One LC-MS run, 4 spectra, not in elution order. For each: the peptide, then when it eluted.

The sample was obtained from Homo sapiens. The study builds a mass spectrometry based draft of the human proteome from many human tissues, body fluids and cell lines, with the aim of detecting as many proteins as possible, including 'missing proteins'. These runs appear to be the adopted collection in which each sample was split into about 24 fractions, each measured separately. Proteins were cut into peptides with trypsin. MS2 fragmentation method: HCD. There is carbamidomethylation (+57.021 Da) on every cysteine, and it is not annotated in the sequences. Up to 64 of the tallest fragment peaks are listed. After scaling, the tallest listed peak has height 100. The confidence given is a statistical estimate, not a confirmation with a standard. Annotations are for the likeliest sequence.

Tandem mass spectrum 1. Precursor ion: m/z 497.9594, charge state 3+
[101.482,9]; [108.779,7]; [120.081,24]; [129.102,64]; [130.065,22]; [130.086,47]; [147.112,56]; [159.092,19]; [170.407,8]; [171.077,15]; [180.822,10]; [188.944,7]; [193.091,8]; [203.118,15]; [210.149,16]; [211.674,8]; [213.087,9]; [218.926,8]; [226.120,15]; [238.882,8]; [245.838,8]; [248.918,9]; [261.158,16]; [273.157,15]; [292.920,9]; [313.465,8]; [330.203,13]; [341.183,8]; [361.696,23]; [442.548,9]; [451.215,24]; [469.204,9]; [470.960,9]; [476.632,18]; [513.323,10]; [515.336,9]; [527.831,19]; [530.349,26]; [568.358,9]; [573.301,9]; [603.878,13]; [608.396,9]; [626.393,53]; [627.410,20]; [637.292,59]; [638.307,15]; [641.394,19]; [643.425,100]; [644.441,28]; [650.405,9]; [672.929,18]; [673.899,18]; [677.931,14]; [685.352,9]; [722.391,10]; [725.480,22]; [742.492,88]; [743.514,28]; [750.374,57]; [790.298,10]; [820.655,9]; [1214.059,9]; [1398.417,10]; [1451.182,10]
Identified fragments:
y1 +K 147.112
y2 +N 261.158
y4 +RI 530.349
y5 +L 643.425
y6 +V 742.492
y10²⁺ 672.929
b3 +M(+15.99)FR 451.215
b4 +W 637.292
b5 +L 750.374
y1-H2O 129.102
y1-NH3 130.086
y4-NH3 513.323
y5-NH3 626.393
y6-NH3 725.480
immonium F 120.081
immonium W 159.092
Matches:
1. M(+15.99)FRWLVLRINK	99%
Eluted at 53.7 min

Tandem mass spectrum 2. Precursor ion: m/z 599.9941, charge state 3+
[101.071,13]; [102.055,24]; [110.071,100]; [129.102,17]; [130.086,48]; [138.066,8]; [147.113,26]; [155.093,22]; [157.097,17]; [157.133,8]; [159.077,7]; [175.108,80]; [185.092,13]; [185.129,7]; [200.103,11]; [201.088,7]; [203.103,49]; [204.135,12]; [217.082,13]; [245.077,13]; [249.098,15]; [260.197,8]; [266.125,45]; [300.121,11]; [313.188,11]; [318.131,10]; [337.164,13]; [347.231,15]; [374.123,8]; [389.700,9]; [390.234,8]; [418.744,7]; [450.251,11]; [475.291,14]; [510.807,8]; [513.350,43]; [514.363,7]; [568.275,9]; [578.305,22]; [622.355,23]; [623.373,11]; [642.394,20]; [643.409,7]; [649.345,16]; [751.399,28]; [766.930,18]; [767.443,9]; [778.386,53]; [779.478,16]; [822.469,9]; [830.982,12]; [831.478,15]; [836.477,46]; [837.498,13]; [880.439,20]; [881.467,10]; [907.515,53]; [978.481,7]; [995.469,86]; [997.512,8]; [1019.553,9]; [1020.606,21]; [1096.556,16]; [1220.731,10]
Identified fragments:
y1 +K 147.113
y2 +I 260.197
y4 +PR 513.350
y5 +E 642.394
y6²⁺ +H 390.234
y7 +G 836.477
y7²⁺ 418.744
y8 +A 907.515
y9 +I 1020.606
y9²⁺ 510.807
y14²⁺ 766.930
b2 +HQ 266.125
b3 +A 337.164
b4 +L 450.251
b5 +Q 578.305
b6 +A 649.345
b7 +E 778.386
b7²⁺ 389.700
y1-H2O 129.102
y1-NH3 130.086
y5-NH3²⁺ 313.188
b2-NH3 249.098
int AL-CO 157.133
int AL 185.129
int QA 200.103
int AE 201.088
immonium Q 101.071
immonium E 102.055
immonium H 110.071
Matches:
1. HQALQAEIAGHEPRIK	99%
Eluted at 31.9 min

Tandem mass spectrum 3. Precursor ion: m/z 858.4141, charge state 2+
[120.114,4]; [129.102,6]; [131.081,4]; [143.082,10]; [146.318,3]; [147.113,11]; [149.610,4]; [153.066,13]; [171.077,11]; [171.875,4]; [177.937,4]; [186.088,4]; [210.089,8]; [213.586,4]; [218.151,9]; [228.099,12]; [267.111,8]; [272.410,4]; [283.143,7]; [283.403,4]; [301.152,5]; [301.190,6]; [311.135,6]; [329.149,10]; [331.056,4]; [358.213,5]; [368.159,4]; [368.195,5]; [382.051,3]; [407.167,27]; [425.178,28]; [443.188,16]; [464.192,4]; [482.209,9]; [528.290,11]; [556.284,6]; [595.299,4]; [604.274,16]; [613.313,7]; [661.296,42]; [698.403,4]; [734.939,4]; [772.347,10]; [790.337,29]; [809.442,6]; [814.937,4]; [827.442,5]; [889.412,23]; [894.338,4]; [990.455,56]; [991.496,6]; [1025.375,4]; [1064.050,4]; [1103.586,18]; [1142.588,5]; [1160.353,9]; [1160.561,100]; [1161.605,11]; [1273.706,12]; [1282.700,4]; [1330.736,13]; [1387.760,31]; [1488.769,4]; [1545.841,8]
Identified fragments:
y1 +K 147.113
y2 +A 218.151
y5 +PCE 604.274
y6 +G 661.296
y7 +E 790.337
y8 +V 889.412
y9 +T 990.455
y11 +GL 1160.561
b2 +(+42.01)-GA 171.077
b3 +G 228.099
b4 +T 329.149
b6 +GG 443.188
y1-H2O 129.102
b2-H2O 153.066
b3-H2O 210.089
b4-H2O 311.135
b5-H2O 368.159
b6-H2O 425.178
a2 143.082
a4 301.152
Matches:
1. (+42.01)-GAGTGGLGLTVEGPCEAK	99%
Eluted at 40.3 min

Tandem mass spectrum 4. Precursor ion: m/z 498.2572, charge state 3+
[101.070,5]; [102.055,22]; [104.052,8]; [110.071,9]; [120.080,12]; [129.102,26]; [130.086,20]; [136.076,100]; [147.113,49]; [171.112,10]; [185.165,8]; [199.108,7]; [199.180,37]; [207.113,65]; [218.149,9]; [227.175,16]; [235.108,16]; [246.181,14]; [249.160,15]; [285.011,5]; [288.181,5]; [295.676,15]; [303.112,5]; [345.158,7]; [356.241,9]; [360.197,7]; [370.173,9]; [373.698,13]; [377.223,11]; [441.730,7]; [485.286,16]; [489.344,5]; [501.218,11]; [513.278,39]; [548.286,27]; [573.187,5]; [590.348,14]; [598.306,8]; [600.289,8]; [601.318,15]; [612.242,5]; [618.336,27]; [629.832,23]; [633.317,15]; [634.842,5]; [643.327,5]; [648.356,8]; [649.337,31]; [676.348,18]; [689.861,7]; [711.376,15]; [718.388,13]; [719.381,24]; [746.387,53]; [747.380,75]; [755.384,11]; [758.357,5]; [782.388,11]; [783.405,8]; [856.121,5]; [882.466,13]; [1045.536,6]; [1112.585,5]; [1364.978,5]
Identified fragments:
y1 +K 147.113
y2 +V 246.181
y3 +M 377.223
y5 +GN 548.286
y6 +T 649.337
y7 +P 746.387
y7²⁺ 373.698
y10 +GIE 1045.536
y11²⁺ +R 601.318
y12²⁺ +G 629.832
b2 +AY 235.108
b6 618.336
b7 +E 747.380
y1-H2O 129.102
y1-NH3 130.086
y3-NH3 360.197
a2 207.113
a7 719.381
int GI 171.112
int PT 199.108
int GNM 303.112
int NMV 345.158
int PTGN 370.173
immonium E 102.055
immonium M 104.052
immonium Y 136.076
Matches:
1. AYGRGIEPTGNMVK	99%
Eluted at 30.0 min